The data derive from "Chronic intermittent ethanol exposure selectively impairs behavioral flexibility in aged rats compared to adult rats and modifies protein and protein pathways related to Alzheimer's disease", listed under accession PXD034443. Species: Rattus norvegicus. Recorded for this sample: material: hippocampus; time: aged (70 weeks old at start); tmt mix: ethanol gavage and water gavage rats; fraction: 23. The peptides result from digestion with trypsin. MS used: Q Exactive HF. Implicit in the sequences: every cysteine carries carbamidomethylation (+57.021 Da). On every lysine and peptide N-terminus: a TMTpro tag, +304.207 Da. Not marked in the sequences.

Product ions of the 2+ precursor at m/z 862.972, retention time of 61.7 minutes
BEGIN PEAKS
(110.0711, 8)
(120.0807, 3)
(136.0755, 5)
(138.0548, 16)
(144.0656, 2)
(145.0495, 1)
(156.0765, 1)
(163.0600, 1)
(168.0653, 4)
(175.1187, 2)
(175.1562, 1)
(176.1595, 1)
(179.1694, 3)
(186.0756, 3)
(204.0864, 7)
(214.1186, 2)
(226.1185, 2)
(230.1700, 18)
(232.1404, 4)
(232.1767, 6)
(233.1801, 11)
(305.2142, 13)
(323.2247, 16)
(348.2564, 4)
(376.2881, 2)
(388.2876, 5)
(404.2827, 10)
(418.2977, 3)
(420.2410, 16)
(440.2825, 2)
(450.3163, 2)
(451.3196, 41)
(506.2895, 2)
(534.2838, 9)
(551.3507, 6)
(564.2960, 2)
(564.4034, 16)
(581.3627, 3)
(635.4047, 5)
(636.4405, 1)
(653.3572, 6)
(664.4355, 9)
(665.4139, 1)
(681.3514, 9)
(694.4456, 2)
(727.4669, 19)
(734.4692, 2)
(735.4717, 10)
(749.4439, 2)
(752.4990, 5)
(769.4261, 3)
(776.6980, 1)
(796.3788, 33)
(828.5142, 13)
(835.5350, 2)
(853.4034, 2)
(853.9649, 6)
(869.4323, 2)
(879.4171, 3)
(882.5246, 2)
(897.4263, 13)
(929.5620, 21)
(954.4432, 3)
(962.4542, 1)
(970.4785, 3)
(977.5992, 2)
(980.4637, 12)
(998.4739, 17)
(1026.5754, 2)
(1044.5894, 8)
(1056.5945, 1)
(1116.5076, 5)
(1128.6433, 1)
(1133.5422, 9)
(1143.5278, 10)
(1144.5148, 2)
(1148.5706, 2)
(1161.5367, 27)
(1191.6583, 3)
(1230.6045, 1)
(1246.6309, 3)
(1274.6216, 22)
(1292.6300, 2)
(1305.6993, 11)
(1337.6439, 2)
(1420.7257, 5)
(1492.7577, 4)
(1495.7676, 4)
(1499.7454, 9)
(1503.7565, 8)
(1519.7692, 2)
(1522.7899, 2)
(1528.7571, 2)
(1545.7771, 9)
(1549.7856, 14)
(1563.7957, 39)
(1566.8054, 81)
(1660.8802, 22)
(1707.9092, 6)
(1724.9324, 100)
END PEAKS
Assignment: DNFDTTYIK [99%]
PTMs: only the fixed ones
Chemical formula: C66[13C]14H123N13[15N]4O24
Cleavages seen: 8 of 8
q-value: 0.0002
Precursor neutral mass: 1723.929 Da
Order not shown by the fragments: none
Peak assignments: 1724.9324 = parent, 451.3196 = y1, 796.3788 = b4, 1161.5367 = b7, 1274.6216 = b8, 929.5620 = y5, 727.4669 = y3, 998.4739 = b6, 564.4034 = y2, 420.2410 = b1, 305.2142 = intact tag, 828.5142 = y4, 897.4263 = b5, 980.4637 = b6-H2O, 1305.6993 = y8, 1143.5278 = b7-H2O, 681.3514 = b3, 534.2838 = b2, 1133.5422 = a7, 1044.5894 = y6, 853.9649 = parent-H2O²⁺, 653.3572 = y8²⁺, 136.0755 = Imm-Y, 879.4171 = b5-H2O, 1191.6583 = y7, 970.4785 = a6, 1246.6309 = a8, 120.0807 = Imm-F, 1026.5754 = y6-H2O, 1144.5148 = b7-NH3, 506.2895 = a2, 869.4323 = a5